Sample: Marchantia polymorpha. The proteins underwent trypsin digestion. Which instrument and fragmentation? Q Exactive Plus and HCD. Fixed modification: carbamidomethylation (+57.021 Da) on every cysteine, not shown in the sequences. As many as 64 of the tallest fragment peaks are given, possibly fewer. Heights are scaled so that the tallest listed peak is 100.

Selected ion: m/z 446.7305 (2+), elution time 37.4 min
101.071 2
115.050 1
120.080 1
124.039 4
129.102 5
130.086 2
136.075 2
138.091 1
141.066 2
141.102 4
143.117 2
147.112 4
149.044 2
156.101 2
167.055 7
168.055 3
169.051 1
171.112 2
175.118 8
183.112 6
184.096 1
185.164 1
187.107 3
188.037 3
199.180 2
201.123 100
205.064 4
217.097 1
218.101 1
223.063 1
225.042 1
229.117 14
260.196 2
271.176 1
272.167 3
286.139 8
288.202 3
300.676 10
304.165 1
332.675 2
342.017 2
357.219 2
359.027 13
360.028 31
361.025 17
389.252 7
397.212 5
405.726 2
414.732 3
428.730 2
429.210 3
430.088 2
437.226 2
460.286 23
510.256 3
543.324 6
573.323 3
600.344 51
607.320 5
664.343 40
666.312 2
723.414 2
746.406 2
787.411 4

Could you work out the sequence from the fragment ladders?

Since the precursor at m/z 446.7305 has charge 2+, its neutral mass is 891.446 Da.

y series read C-terminus first; origin at water plus a proton (19.018):
y1 175.118: +156.100 = R
y2 288.202: +113.084 = L/I
y3 389.252: +101.050 = T
y4 460.286: +71.034 = A
y5 607.320: +147.034 = M(+15.99)
y6 664.343: +57.023 = G
The gap from the last y ion to the whole peptide (MH+) is 228.11, which corresponds to a gap, perhaps D + L/I, or E + V, or M + P

b-ion ladder, read starting at the N-terminus, from a single proton (1.007):
b2 229.117: +228.110 = a gap, perhaps D + L/I, or E + V, or M + P
b3 286.139: +57.022 = G

That gives (228.110 Da)GM(ox)ATLR; these steps do not settle the rest. Any L could be I.

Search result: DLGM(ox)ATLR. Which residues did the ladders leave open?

- DL: calculated 228.111, observed 228.110
Peptide mass: 891.448 Da (calculated).

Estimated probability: 0.99
Fragment matches:
ion	m/z
int. LG-CO	143.117
int. LG	171.112
y(1)	175.118
a(2)	201.123
int. GM(ox)	205.064
b(2)	229.117
y(2)-NH3	271.176
y(5)-CH4SO 2+	272.167
b(3)	286.139
y(2)	288.202
y(6)-CH4SO 2+	300.676
y(5) 2+	304.165
y(6) 2+	332.675
y(3)	389.252
p-CH4SO 2+	414.732
y(4)	460.286
y(5)-CH4SO	543.324
y(6)-CH4SO	600.344
y(5)	607.320
y(6)	664.343